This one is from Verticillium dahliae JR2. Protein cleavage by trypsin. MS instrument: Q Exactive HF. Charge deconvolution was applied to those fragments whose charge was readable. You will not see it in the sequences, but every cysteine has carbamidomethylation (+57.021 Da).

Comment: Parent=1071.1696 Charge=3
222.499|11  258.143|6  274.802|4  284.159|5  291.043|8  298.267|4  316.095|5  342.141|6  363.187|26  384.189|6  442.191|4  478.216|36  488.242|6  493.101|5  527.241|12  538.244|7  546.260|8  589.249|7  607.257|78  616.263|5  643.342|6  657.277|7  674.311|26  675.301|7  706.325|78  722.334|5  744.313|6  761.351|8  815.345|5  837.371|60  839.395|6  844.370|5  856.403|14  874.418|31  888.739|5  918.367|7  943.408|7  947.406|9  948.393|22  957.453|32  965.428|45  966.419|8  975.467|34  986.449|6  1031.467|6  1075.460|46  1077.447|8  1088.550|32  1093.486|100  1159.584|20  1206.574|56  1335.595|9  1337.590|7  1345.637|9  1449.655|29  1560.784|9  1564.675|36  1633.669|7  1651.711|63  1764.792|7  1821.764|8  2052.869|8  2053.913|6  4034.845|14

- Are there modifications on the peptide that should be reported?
  Nope.

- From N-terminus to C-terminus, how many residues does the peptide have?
  Its length is 30 residues.

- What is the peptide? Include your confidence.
  STNKDQSITIASGSGLSDNEIQQMVEDSEK [99%]

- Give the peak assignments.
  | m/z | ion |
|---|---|
| 258.143 | y2-H2O |
| 363.187 | y3 |
| 478.216 | y4 |
| 488.242 | b9++ |
| 538.244 | y9-H2O++ |
| 546.260 | b5 |
| 589.249 | y5-H2O |
| 607.257 | y5 |
| 657.277 | b6-NH3 |
| 674.311 | b6 |
| 706.325 | y6 |
| 744.313 | b7-NH3 |
| 761.351 | b7 |
| 837.371 | y7 |
| 856.403 | b8-H2O |
| 874.418 | b8 |
| 947.406 | y8-H2O |
| 948.393 | y8-NH3 |
| 957.453 | b9-H2O |
| 965.428 | y8 |
| 975.467 | b9 |
| 1075.460 | y9-H2O |
| 1088.550 | b10 |
| 1093.486 | y9 |
| 1159.584 | b11 |
| 1206.574 | y10 |
| 1335.595 | y11 |
| 1449.655 | y12 |
| 1560.784 | b16 |
| 1564.675 | y13 |
| 1633.669 | y14-H2O |
| 1651.711 | y14 |
| 1764.792 | y15 |
| 2052.869 | y19 |

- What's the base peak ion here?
  You are looking at y9 at m/z 1093.486, which corresponds to the last 9 residues (QQMVEDSEK), charge 1+.

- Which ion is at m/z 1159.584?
  m/z 1159.584 is identified as b11, representing the first 11 residues (STNKDQSITIA), charge 1+.

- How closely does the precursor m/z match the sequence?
  m/z (calc) = 1071.1684; error = +1.1 ppm.